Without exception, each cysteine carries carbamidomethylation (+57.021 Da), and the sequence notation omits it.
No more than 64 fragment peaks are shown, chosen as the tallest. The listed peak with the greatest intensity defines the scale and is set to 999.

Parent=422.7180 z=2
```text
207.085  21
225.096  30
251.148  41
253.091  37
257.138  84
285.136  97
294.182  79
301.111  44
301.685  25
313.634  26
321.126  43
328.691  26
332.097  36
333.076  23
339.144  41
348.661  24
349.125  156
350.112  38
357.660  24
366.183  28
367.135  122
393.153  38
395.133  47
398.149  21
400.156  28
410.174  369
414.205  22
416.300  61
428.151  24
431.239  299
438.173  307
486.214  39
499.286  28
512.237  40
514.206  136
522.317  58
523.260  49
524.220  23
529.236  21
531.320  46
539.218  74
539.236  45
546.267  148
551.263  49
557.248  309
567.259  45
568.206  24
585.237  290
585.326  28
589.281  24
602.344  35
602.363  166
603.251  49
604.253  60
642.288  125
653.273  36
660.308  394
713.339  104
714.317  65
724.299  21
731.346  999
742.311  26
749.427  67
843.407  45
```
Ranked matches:
1. IANDHFK 98%
PTMs: none
Chemical formula: C38H57N11O11
Share of listed intensity explained: 50%
Bond coverage: 5 of 6
Source protein: Dihydrolipoyl dehydrogenase (CCNA_00346, A0A0H3C3C8)
Residues: 296-302
Observed mass: 843.421 Da
Stretches of unproven order: F6-K7
Assignments: 294.182: y2; 431.239: y3; 546.267: y4; 660.308: y5; 731.346: y6; 366.183: y6++; 414.205: b4; 551.263: b5; 529.236: y4-NH3; 642.288: y5-H2O; 713.339: y6-H2O; 714.317: y6-NH3; 357.660: y6-NH3++; 523.260: a5; 367.135: NDH internal; 438.173: ANDH internal; 514.206: NDHF internal

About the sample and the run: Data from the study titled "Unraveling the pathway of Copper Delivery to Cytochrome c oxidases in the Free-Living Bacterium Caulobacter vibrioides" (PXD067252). Species: Caulobacter vibrioides NA1000. Recorded for this sample: strain: NA1000; material: whole cells. The protease used was trypsin. Instrument: timsTOF Pro.